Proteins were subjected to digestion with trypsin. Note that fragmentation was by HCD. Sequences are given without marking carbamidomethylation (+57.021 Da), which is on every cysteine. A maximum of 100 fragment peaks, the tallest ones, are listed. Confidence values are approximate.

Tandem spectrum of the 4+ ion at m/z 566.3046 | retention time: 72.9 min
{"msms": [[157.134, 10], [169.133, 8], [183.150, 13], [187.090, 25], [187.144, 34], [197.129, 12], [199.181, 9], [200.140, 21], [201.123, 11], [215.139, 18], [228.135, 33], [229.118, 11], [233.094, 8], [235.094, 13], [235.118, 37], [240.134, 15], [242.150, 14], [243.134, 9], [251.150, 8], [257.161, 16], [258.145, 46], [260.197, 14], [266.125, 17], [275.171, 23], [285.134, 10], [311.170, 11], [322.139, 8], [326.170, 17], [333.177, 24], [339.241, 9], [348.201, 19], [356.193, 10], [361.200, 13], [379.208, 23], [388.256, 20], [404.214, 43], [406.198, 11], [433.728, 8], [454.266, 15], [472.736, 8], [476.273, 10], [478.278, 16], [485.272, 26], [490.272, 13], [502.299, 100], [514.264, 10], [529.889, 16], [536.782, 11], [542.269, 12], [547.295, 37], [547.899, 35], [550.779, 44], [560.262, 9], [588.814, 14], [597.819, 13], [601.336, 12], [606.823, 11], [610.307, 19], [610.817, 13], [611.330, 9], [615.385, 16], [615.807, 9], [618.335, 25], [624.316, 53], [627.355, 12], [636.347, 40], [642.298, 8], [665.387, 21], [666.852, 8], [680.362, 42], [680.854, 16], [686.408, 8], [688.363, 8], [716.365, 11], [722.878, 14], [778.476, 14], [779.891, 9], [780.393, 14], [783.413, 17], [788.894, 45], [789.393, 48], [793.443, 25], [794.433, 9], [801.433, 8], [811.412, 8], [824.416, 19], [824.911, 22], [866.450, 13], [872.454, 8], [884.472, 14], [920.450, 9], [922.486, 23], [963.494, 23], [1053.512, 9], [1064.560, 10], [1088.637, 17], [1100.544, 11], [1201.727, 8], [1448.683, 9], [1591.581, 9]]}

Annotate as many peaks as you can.
257.16 → y_2-H2O
258.15 → y_2-NH3
275.17 → y_2
326.17 → int PID
339.24 → b_3
356.19 → int NLQ
388.26 → y_3
454.27 → b_4
485.27 → y_4-NH3
502.30 → y_4
542.27 → b_9-NH3^2
550.78 → b_9^2
560.26 → int QFHF
601.34 → b_5
615.39 → y_5
615.81 → b_10-NH3^2
624.32 → b_10^2
680.85 → b_11^2
686.41 → y_6
688.36 → b_6
722.88 → b_12-NH3^2
779.89 → b_13-H2O^2
780.39 → b_13-NH3^2
788.89 → b_13^2
789.39 → b_13^2 M+1
801.43 → y_7
824.42 → b_14^2
824.91 → b_14^2 M+1
872.45 → b_15-NH3^2
884.47 → y_8-H2O
963.49 → b_8
1100.54 → b_9

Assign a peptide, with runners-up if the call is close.
KPIDFSQFHFITDAINLQK (prob. 99%)

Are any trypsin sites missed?
No.

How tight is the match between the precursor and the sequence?
The m/z calculates to 566.3034, so the error is +2.1 ppm.

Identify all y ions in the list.
y2, y3, y4, y5, y6 and y7.